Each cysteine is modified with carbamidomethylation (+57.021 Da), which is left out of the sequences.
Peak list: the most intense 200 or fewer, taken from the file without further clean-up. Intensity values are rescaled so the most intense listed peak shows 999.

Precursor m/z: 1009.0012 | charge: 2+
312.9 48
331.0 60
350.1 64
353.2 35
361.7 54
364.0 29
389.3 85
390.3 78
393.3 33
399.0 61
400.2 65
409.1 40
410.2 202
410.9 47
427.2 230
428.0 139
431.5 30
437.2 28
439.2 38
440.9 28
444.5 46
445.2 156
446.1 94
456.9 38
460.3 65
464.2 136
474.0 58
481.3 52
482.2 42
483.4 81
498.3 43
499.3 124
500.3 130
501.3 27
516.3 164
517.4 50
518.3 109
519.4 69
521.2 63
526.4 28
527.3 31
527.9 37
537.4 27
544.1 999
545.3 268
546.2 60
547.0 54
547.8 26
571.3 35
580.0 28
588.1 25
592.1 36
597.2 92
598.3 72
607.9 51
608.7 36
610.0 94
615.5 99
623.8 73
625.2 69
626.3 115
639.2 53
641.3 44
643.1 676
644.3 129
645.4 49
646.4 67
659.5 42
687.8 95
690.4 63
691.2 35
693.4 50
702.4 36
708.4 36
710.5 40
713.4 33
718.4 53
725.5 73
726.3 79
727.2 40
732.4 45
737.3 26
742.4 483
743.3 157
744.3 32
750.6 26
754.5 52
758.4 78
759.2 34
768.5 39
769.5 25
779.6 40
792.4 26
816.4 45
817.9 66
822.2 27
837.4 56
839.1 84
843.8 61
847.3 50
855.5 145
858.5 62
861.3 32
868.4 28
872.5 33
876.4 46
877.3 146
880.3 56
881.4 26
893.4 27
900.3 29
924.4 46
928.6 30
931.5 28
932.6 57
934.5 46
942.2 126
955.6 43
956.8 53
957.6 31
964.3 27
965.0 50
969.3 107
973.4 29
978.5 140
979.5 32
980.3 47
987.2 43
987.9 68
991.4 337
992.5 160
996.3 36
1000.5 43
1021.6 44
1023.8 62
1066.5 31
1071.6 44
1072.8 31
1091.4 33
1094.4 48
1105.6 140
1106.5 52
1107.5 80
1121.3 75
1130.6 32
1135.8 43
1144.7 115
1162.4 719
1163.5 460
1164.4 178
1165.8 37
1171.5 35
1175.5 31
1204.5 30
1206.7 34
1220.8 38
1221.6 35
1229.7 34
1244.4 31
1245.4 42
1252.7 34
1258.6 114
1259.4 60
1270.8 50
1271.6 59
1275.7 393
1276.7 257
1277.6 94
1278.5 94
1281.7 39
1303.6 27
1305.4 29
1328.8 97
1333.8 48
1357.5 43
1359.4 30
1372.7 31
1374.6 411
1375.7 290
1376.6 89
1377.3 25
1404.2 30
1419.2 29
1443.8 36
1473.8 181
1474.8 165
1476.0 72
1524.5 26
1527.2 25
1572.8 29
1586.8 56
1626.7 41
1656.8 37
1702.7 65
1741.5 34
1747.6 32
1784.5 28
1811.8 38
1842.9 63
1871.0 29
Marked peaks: 331.0: b3+, 389.3: y4+, 427.2: b4-H2O+, 445.2: b4+, 500.3: y5-H2O+, 516.3: a5+, 518.3: y5+, 527.3: b5-NH3+, 544.1: b5+, 545.3: b5+ 13C, 625.2: b6-H2O+, 626.3: b6-NH3+, 643.1: b6+, 687.8: y13++, 690.4: y7+, 742.4: b7+, 743.3: b7+ 13C, 837.4: b8-H2O+, 855.5: b8+, 876.4: y8+, 1105.6: y10+, 1106.5: y10+ 13C, 1162.4: y11+, 1163.5: y11+ 13C, 1258.6: y12-NH3+, 1275.7: y12+, 1276.7: y12+ 13C, 1374.6: y13+, 1375.7: y13+ 13C, 1473.8: y14+, 1474.8: y14+ 13C, 1572.8: y15+, 1871.0: b18+
Suggested sequence: [Formyl]-MGNNVVVLGTQWGDEGKGK
P(correct): 0.65
Precursor neutral mass: 2015.988 Da

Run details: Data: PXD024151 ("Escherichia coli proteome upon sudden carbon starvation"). This one is from Escherichia coli. Sample details: material: cells. Digestion: trypsin. Instrument and fragmentation method: LTQ Orbitrap Elite, CID. Fragment m/z values are accurate only to about 0.5.